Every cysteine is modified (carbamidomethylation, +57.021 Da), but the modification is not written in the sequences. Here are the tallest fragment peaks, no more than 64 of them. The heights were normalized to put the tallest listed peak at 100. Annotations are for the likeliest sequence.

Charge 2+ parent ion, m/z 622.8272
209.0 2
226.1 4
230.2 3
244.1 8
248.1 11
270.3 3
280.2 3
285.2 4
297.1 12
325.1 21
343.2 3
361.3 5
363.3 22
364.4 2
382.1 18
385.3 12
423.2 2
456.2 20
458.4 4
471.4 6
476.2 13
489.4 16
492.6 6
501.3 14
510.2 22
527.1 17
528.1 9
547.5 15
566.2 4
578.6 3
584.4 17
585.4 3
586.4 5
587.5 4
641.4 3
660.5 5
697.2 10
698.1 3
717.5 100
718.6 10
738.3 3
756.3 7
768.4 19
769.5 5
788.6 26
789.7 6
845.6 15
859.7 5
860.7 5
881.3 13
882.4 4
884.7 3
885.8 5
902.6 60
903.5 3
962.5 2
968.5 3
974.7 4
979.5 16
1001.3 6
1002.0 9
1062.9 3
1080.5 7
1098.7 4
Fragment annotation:
y3 +ITK	361.3
y4 +Q	489.4
y6 +ID	717.5
y7 +Q	845.6
y8 +G	902.6
y9++ +V	501.3
b2 +EN	244.1
b3 +V	343.2
b6 +GQI	641.4
b7 +D	756.3
y2-H2O	230.2
y4-H2O	471.4
y5-H2O	586.4
b2-H2O	226.1
b3-H2O	325.1
b4-H2O	382.1
b5-H2O	510.2
b9-H2O	979.5
b10-H2O	1080.5
y6 iso1	718.6
y8 iso1	903.5
Proposed peptides: {"ENVGQIDQITK": 0.99}
Modified residues: none
Formula: C52H89N15O20
Monoisotopic mass: 1243.6408 Da
Bonds covered: 7 of 10
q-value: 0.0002
Protein match: Putative sensory transducer protein YfmS (yfmS, O06477)
Position in protein: 221-231
Measured neutral mass: 1243.640 Da

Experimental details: The biological source of the sample is Bacillus subtilis subsp. subtilis str. 168. Conditions of this sample: strain: 168; material: cells; medium: LB; extract: anti-FLAG affinity pull-down, in-gel tryptic digest. Protease: trypsin. Analysis was carried out on Q Exactive Plus. Fragment m/z values are accurate only to about 0.5.